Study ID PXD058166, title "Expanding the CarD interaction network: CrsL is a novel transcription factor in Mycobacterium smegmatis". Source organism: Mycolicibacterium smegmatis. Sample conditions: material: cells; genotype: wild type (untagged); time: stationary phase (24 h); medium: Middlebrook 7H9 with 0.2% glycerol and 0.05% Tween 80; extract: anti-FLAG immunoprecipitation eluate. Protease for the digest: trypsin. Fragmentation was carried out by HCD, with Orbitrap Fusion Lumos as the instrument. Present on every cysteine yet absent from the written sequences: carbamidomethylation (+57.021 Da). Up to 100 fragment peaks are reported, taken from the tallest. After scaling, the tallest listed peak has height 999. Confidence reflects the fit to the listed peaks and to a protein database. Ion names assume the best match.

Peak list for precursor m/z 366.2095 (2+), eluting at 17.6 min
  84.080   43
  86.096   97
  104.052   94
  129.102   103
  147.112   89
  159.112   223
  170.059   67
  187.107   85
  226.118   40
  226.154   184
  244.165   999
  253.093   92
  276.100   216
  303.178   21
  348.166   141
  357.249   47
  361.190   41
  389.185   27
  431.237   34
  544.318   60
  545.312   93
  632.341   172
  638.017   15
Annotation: y1 147.11, y2 244.17, y3 357.25, y5 545.31, y6 632.34, b2 187.11, y1-H2O 129.10, y2-H2O 226.15, b3-H2O 226.12, a2 159.11, int(SGM) 276.10, int(SGMI) 389.19, imm. K-NH3 84.08, imm. L/I 86.10, imm. M 104.05
Match: VSGMIPK (confidence 0.99)
Monoisotopic mass: 730.4047 Da; Precursor error: -0.4 ppm; Bond coverage: 5 of 6; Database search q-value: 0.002; Protein: NADH ubiquinone oxidoreductase 20 kDa subunit (MSMEI_2206, I7G634); Taxon: Mycolicibacterium smegmatis; Neutral mass: 730.404 Da; Residues the ladder does not order: G3-M4